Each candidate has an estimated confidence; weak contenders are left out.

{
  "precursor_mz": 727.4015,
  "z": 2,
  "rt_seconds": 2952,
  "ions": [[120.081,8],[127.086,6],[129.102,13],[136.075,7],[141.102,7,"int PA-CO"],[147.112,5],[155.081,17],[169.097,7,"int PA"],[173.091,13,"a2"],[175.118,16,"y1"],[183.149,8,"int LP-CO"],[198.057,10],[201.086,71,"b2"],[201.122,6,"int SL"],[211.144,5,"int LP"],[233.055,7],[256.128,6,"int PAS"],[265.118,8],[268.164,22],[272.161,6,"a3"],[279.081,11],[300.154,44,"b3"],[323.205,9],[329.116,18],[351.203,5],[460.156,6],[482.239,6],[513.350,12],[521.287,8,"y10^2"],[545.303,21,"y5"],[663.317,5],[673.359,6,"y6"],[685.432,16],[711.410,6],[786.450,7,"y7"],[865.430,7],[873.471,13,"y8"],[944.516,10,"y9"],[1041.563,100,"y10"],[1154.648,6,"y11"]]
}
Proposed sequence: AEVLPASLQPTTAR, probability 99%
Modified residues: none | Formula: C63H108N18O21 | Monoisotopic mass: 1452.7936 Da | Intensity explained: 64% | Backbone bonds with an ion: 9 of 13 | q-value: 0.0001 | Taxon: Mus musculus | Precursor neutral mass: 1452.788 Da | Order not shown by the fragments: A1-E2, P10-A13

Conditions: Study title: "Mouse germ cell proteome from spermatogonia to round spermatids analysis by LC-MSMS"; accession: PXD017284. Material from Mus musculus was analysed. The digest was prepared with trypsin. Instrument: Q Exactive HF, HCD.